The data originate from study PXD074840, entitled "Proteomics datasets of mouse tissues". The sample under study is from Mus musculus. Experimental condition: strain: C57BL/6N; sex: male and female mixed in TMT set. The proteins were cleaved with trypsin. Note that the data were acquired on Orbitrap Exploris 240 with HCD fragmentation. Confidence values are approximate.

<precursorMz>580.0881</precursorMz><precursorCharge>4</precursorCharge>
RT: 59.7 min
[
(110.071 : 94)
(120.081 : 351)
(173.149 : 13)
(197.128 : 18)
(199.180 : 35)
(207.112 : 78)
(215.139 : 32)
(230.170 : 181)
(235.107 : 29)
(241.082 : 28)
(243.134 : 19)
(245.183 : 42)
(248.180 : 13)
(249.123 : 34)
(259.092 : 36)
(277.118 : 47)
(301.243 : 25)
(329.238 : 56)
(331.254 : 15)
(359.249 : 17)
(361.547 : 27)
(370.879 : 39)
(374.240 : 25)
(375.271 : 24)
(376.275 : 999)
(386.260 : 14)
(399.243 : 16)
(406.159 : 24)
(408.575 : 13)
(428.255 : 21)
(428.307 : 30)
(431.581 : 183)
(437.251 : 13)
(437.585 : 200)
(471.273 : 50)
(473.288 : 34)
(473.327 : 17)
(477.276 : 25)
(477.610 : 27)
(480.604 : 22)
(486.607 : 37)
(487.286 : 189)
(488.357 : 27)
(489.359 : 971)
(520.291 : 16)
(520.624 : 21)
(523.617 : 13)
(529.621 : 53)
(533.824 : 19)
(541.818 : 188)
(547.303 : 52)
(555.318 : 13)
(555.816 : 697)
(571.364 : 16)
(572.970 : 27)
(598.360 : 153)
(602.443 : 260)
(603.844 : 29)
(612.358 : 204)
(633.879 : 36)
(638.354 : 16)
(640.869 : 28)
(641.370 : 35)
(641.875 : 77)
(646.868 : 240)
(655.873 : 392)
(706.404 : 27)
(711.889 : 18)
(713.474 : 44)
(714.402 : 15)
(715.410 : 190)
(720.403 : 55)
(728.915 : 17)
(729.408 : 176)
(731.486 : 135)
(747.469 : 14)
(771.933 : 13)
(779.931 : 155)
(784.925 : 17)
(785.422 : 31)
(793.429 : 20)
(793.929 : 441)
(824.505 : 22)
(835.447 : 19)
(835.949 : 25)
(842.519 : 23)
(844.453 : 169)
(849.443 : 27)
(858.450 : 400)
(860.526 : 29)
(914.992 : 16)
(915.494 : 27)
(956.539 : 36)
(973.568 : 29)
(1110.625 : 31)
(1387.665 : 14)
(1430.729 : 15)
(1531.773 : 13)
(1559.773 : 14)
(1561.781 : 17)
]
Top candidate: (+229.16)-VVYRPEHISFEELLK(+229.16) - 0.99
Mods: a TMT 6/10/11-plex tag on the N-terminus and a TMT 6/10/11-plex tag on K15 | Monoisotopic mass: 2316.3247 Da | Mass error: -0.6 ppm | Matched intensity: 78% | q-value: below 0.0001 | Protein match: Mitochondrial peptide methionine sulfoxide reductase (Msra, Q9D6Y7) | Residues: 119-133 | Species: Mus musculus
Fragment annotation: 110.071 = immonium H, 120.081 = immonium F, 207.112 = int. SF-28, 215.139 = int. EL-28, 230.170 = cleaved tag, 235.107 = int. SF, 241.082 = int. EE-18, 243.134 = int. EL, 245.183 = y2^2, 249.123 = int. FE-28, 259.092 = int. EE, 277.118 = int. FE, 301.243 = a1, 329.238 = b1, 359.249 = y1-17, 370.879 = b7^3, 374.240 = b4^2, 376.275 = y1, 406.159 = int. FEE, 408.575 = b8^3, 428.307 = b2, 437.585 = b9^3, 486.607 = b10^3, 487.286 = b6^2, 489.359 = y2, 529.621 = b11^3, 547.303 = b7-17^2, 555.816 = b7^2, 602.443 = y3, 603.844 = b8-17^2, 612.358 = b8^2, 646.868 = b9-18^2, 655.873 = b9^2, 713.474 = y4-18, 720.403 = b10-18^2, 729.408 = b10^2, 731.486 = y4, 747.469 = b4, 784.925 = b11-18^2, 785.422 = b11-17^2, 793.929 = b11^2, 842.519 = y5-18, 849.443 = b12-18^2, 858.450 = b12^2, 860.526 = y5, 914.992 = b13^2, 915.494 = b13^2 isotope, 956.539 = b6-17, 973.568 = b6, 1110.625 = b7